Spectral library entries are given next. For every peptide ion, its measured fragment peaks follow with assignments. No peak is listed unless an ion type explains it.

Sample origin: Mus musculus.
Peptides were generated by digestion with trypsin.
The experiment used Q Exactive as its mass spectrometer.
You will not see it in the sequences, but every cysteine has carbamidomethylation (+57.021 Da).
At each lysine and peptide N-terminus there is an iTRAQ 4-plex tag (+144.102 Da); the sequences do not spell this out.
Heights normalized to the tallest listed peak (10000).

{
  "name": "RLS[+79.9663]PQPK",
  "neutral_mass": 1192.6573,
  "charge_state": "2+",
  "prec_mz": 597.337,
  "mz": [112.087, 145.109, 226.119, 291.215, 301.214, 388.268, 414.294, 483.316, 499.300, 548.348, 613.382, 682.398, 708.427],
  "intensity": [230, 1078, 219, 1192, 365, 8018, 252, 3943, 648, 10000, 985, 394, 903],
  "label": ["imm. R-NH3", "intact tag", "int PQ", "y1", "b1", "y2", "b2", "b3-H3PO4", "y3-NH3", "parent-H3PO4²⁺", "y4", "y5-H3PO4", "b5-H3PO4"]
}
Estimated probability: 0.99

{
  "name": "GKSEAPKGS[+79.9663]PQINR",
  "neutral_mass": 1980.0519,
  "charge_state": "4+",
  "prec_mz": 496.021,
  "mz": [112.087, 145.109, 175.119, 281.184, 345.706, 381.224, 396.576, 396.911, 402.246, 471.527, 471.777, 561.828, 627.358, 690.400, 741.427, 753.400, 761.439],
  "intensity": [3019, 2123, 6935, 1185, 5892, 4288, 1537, 1702, 1646, 10000, 7755, 2379, 5959, 1671, 1304, 1878, 1336],
  "label": ["imm. R-NH3", "intact tag", "y1", "b3²⁺", "b4²⁺", "b5²⁺", "b8³⁺", "b8³⁺ iso1", "y3", "parent-H3PO4⁴⁺", "parent-H3PO4⁴⁺ iso1", "y9-H3PO4²⁺", "y5", "b4", "b11-H3PO4²⁺", "y7-H3PO4", "b5"]
}
Estimated probability: 0.99

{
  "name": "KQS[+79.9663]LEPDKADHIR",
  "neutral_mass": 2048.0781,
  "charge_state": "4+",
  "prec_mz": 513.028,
  "mz": [101.071, 110.072, 112.087, 145.109, 175.119, 273.185, 307.697, 364.238, 425.262, 428.760, 442.265, 459.269, 488.533, 488.784, 548.306, 611.323, 671.346],
  "intensity": [1545, 4660, 1732, 3218, 10000, 1433, 5374, 3444, 7325, 4823, 5714, 1714, 3985, 4420, 5121, 1300, 1807],
  "label": ["imm. Q", "imm. H", "imm. R-NH3", "intact tag", "y1", "b2²⁺", "b3-H3PO4²⁺", "b4-H3PO4²⁺", "y3", "b5-H3PO4²⁺", "y6²⁺", "int DKA", "parent-H3PO4⁴⁺", "parent-H3PO4⁴⁺ iso1", "y8²⁺", "y5", "int PDKAD"]
}
Estimated probability: 0.99

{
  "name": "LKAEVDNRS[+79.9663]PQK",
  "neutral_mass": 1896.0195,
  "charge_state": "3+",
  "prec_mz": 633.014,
  "mz": [112.087, 145.109, 291.215, 365.739, 402.247, 419.275, 428.250, 473.287, 477.240, 502.395, 516.326, 530.391, 585.348, 600.355, 601.427, 607.860, 642.370, 730.470, 771.435, 829.539, 944.567],
  "intensity": [1185, 4445, 5266, 2129, 1038, 1043, 10000, 1227, 1424, 1019, 6687, 2081, 1471, 9385, 1383, 1293, 2698, 2989, 968, 1037, 5492],
  "label": ["imm. R-NH3", "intact tag", "y1", "b4²⁺", "y2-NH3", "y2", "y6-H3PO4²⁺", "int KAE", "y6²⁺", "a2", "y3", "b2", "y4-H3PO4", "parent-H3PO4³⁺", "b3", "b8²⁺", "b9-H3PO4²⁺", "b4", "y11-H3PO4²⁺", "b5", "b6"]
}
Estimated probability: 0.99

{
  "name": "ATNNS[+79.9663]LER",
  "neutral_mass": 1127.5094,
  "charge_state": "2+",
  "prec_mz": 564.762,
  "mz": [102.055, 112.087, 145.109, 158.093, 175.119, 188.150, 216.146, 304.162, 417.244, 431.238, 486.268, 515.773, 545.282, 600.310, 614.301, 714.354, 815.402],
  "intensity": [855, 1516, 3930, 1640, 10000, 2297, 1950, 908, 1301, 1222, 1118, 8412, 1473, 1985, 1376, 2079, 4615],
  "label": ["imm. E", "imm. R-NH3", "intact tag", "y1-NH3", "y1", "a1", "b1", "y2", "y3", "b3", "y4-H3PO4", "parent-H3PO4²⁺", "b4", "y5-H3PO4", "b5-H3PO4", "y6-H3PO4", "y7-H3PO4"]
}
Estimated probability: 0.99